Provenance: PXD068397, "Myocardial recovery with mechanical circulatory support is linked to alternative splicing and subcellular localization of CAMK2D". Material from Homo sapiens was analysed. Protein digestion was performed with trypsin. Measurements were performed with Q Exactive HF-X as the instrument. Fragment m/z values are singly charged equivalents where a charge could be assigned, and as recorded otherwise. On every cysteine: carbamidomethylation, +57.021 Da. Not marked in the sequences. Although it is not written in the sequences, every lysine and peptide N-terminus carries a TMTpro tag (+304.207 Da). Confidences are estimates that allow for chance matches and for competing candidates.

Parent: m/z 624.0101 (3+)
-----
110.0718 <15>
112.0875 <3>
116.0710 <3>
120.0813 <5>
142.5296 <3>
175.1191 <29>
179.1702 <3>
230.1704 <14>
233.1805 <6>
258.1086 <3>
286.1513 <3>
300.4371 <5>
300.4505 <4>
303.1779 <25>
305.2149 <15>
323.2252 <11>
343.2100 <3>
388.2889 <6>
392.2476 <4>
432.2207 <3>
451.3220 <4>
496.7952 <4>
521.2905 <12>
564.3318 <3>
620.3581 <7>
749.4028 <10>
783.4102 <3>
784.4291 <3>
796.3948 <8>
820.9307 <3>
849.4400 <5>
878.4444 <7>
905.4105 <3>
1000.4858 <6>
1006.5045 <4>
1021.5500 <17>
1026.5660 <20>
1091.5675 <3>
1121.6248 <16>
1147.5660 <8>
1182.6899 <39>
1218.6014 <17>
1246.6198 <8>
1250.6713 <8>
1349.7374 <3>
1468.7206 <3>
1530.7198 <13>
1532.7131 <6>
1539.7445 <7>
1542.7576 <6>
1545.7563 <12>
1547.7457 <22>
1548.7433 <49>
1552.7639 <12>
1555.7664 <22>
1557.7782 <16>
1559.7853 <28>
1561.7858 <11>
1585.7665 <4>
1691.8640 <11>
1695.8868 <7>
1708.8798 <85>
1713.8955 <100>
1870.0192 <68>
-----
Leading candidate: SEVEEQKEQR, probability 99%
Molecular formula: C66[13C]14H134N18[15N]4O28 | Explained intensity: 26%
Peak labels:
-----
110.0718 <15> "unassigned"
112.0875 <3> "imm(R-NH3)"
116.0710 <3> "unassigned"
120.0813 <5> "unassigned"
142.5296 <3> "unassigned"
175.1191 <29> "y1"
179.1702 <3> "unassigned"
230.1704 <14> "unassigned"
233.1805 <6> "unassigned"
258.1086 <3> "unassigned"
286.1513 <3> "y2-NH3"
300.4371 <5> "unassigned"
300.4505 <4> "unassigned"
303.1779 <25> "y2"
305.2149 <15> "intact tag"
323.2252 <11> "unassigned"
343.2100 <3> "unassigned"
388.2889 <6> "unassigned"
392.2476 <4> "b1"
432.2207 <3> "y3"
451.3220 <4> "unassigned"
496.7952 <4> "y5(2+)"
521.2905 <12> "b2"
564.3318 <3> "unassigned"
620.3581 <7> "b3"
749.4028 <10> "b4"
783.4102 <3> "unassigned"
784.4291 <3> "b8(2+)"
796.3948 <8> "unassigned"
820.9307 <3> "unassigned"
849.4400 <5> "unassigned"
878.4444 <7> "b5"
905.4105 <3> "unassigned"
1000.4858 <6> "unassigned"
1006.5045 <4> "b6"
1021.5500 <17> "unassigned"
1026.5660 <20> "unassigned"
1091.5675 <3> "unassigned"
1121.6248 <16> "y6"
1147.5660 <8> "unassigned"
1182.6899 <39> "unassigned"
1218.6014 <17> "unassigned"
1246.6198 <8> "unassigned"
1250.6713 <8> "y7"
1349.7374 <3> "y8"
1468.7206 <3> "unassigned"
1530.7198 <13> "unassigned"
1532.7131 <6> "unassigned"
1539.7445 <7> "unassigned"
1542.7576 <6> "unassigned"
1545.7563 <12> "unassigned"
1547.7457 <22> "unassigned"
1548.7433 <49> "unassigned"
1552.7639 <12> "unassigned"
1555.7664 <22> "unassigned"
1557.7782 <16> "unassigned"
1559.7853 <28> "unassigned"
1561.7858 <11> "unassigned"
1585.7665 <4> "unassigned"
1691.8640 <11> "unassigned"
1695.8868 <7> "unassigned"
1708.8798 <85> "unassigned"
1713.8955 <100> "unassigned"
1870.0192 <68> "parent"
-----